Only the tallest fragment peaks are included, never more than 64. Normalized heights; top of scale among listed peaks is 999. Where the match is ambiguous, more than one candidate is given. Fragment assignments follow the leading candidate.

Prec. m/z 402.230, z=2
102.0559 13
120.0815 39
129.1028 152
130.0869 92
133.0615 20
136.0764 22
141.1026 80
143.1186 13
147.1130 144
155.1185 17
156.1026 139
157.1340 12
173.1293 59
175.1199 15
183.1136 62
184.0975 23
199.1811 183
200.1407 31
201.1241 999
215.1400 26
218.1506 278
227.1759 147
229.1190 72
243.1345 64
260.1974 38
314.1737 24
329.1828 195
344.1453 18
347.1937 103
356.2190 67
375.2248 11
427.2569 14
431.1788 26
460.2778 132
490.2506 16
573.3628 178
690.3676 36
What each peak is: 201.1241 -> b2+; 129.1028 -> y1-H2O+; 147.1130 -> y1+; 130.0869 -> y1-NH3+; 229.1190 -> internal ID; 183.1136 -> b2-H2O+; 173.1293 -> a2+; 260.1974 -> y2+; 690.3676 -> y6+; 431.1788 -> internal SIDD; 344.1453 -> internal IDD; 490.2506 -> y4+; 375.2248 -> y3+
Ranking:
#1 ISIDDIK | high
Mods: none; Formula: C35H62N8O13; Calculated mass: 802.4436 Da; Intensity explained: 48%; Bonds covered: 6 of 6; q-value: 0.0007; Protein match: Outer membrane protein beta-barrel domain-containing protein (HMPREF9195_01888, A0AA87NTM2); Position in protein: 97-103; Neutral mass: 802.445 Da; Order not shown by the fragments: none

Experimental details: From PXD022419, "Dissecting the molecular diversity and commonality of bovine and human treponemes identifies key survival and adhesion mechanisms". Sample conditions: material: cell pellet. The protease here was trypsin. Instrument used: Q Exactive.